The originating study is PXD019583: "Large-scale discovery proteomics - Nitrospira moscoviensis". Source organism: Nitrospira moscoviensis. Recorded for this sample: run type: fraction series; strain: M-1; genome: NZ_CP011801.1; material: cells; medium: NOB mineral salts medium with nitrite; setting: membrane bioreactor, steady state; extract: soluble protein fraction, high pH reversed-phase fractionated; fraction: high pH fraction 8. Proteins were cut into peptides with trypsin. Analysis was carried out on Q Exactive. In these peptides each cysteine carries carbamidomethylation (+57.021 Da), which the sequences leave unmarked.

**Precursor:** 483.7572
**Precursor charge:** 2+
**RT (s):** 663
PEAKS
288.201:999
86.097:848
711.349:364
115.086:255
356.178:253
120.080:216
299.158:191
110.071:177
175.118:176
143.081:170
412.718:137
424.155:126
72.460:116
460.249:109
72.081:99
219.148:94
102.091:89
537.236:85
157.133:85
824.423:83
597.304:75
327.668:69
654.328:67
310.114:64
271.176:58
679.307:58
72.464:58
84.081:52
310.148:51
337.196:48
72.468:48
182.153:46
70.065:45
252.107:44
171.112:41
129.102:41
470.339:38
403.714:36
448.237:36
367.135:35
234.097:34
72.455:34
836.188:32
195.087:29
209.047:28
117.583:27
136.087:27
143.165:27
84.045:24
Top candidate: AALGGHGDIR, 0.99
Precursor mass error: -4.6 ppm
Explained intensity: 74%
Bond coverage: 8 of 9
From protein: Transcriptional regulatory protein DevR (DosR) (devR, A0A0K2GH63)
Location: 26-35
Residues the ladder does not order: G7-D8
What each peak is: 86.097 = imm. L/I, 110.071 = imm. H, 115.086 = a2, 143.081 = b2, 171.112 = internal LG, 175.118 = y1, 195.087 = internal GH, 252.107 = internal GGH, 271.176 = y2-NH3, 288.201 = y2, 299.158 = y5 2+, 310.114 = internal HGD, 327.668 = y6 2+, 356.178 = y7 2+, 367.135 = internal GHGD, 403.714 = y8-H2O 2+, 412.718 = y8 2+, 448.237 = y9 2+, 460.249 = y4, 597.304 = y5, 654.328 = y6, 679.307 = b8, 711.349 = y7, 824.423 = y8